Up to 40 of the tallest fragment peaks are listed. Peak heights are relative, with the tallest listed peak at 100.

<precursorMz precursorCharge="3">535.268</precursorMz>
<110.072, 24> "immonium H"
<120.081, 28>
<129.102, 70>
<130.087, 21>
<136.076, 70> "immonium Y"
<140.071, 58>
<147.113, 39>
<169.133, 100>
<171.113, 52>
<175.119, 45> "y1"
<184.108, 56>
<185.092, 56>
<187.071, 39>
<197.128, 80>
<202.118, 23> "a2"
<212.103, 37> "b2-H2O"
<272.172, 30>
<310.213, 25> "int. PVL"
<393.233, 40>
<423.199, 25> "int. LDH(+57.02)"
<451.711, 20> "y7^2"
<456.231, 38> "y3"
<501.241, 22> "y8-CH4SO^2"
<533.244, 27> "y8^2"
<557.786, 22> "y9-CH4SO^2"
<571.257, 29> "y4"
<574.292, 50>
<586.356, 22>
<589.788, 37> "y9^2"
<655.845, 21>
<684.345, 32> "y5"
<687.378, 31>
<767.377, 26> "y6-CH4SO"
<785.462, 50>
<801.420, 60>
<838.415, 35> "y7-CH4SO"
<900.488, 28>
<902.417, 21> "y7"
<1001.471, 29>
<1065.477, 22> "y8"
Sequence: QTPVLYAM(+15.99)LDH(+57.02)SR
Match confidence: leaning, 75%

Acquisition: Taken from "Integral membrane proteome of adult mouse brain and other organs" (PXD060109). Material from Mus musculus was analysed. The protease here was trypsin.